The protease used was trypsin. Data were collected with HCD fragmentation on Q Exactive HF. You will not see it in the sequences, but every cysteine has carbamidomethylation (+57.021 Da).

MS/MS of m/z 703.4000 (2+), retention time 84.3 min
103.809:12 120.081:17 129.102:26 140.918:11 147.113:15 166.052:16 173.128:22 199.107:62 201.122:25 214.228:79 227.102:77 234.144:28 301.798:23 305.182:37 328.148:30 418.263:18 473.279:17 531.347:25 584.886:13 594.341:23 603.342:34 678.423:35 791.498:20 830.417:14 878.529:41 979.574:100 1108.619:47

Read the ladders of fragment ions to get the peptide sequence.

The precursor is at m/z 703.4000, its charge is 2+, and its neutral mass is 1404.785 Da.

We read the y series from the C-terminus, starting from water plus a proton (19.018):
y1 147.113: +128.095 = K
y2 234.144: +87.031 = S
y3 305.182: +71.038 = A
y4 418.263: +113.081 = L/I
y5 531.347: +113.084 = L/I
y6 678.423: +147.076 = F
y7 791.498: +113.075 = L/I
y8 878.529: +87.031 = S
y9 979.574: +101.045 = T
y10 1108.619: +129.045 = E
Last y ion to whole peptide (MH+): 297.17 = an unresolved gap

Partial sequence: {297.17}ETSLFLLASK. Any L could be I.

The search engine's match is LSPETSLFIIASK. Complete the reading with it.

297.17: LSP, 297.169 by calculation
Total: 1404.786 Da calculated, 1404.785 Da from the precursor.

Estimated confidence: 0.99
Ions assigned: 147.11 y(1) | 234.14 y(2) | 305.18 y(3) | 418.26 y(4) | 531.35 y(5) | 678.42 y(6) | 791.50 y(7) | 878.53 y(8) | 979.57 y(9) | 1108.62 y(10) | 603.34 y(11)++ | 201.12 b(2) | 129.10 y(1)-H2O | 594.34 y(11)-H2O++ | 173.13 a(2) | 199.11 internal-PE-CO | 227.10 internal-PE | 328.15 internal-PET | 120.08 immonium F